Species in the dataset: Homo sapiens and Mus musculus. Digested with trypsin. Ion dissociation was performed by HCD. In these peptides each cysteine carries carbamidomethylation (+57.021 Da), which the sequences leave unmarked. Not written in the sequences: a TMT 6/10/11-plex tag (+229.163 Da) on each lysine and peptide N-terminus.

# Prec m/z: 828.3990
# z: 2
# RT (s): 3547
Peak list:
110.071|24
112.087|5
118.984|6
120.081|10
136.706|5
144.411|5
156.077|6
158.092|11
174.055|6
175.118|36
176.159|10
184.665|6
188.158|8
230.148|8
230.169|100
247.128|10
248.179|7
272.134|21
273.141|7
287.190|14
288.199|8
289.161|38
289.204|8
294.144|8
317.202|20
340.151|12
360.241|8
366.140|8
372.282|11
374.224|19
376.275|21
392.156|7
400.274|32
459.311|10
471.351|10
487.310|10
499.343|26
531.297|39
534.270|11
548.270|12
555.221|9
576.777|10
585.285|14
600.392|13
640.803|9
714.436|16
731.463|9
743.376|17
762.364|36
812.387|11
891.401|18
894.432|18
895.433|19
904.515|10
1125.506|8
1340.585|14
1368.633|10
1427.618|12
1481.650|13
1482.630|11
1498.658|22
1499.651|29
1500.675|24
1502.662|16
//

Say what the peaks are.
112.087 = imm(R-NH3) | 120.081 = imm(F) | 158.092 = y1-NH3 | 175.118 = y1 | 230.169 = cleaved tag | 272.134 = y2-NH3 | 289.161 = y2 | 289.204 = a1 | 317.202 = b1 | 374.224 = b2 | 459.311 = a3 | 487.310 = b3 | 531.297 = y4 | 762.364 = b5 | 891.401 = b6 | 894.432 = y7 | 895.433 = y7 iso1 | 1125.506 = b8 | 1481.650 = b11

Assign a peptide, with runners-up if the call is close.
SGLCDEFSLENR
Confidence: confident, 99%
Next best: none

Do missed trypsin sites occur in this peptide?
Missed cleavages: none.